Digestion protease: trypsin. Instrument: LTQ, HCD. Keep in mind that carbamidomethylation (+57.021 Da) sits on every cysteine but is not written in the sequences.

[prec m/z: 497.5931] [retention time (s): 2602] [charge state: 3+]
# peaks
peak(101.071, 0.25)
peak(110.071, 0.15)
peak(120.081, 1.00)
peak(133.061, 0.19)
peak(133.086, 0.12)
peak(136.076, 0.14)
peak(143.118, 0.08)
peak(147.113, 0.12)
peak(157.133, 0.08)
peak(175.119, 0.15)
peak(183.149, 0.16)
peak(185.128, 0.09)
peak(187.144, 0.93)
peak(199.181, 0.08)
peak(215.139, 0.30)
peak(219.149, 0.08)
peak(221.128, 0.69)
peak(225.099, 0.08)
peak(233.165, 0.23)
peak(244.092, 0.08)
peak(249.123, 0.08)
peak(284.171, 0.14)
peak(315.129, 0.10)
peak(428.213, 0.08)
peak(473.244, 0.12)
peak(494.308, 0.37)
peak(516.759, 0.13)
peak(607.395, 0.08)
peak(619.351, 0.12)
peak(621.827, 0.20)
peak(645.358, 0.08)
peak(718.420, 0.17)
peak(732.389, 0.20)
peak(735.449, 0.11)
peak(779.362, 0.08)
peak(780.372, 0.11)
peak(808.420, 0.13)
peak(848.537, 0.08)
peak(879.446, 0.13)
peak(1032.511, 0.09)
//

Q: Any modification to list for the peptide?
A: No.

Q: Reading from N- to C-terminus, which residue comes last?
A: Residue: arginine (R).

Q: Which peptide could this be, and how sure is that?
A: TFPLSHYDLLER
Certainty: 99%

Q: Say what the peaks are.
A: 175.12 y(1), 645.36 y(5), 808.42 y(6), 473.24 y(7)^2, 1032.51 y(8), 516.76 y(8)^2, 621.83 y(10)^2, 249.12 b(2), 221.13 a(2), 110.07 imm. H, 120.08 imm. F, 136.08 imm. Y
Likely also present: TLIADQLQIPLHK (3+, m/z 497.30): 147.11 y(1), 215.14 b(2), 284.17 y(2), 494.31 y(4), 607.40 y(5), 735.45 y(6), 848.54 y(7)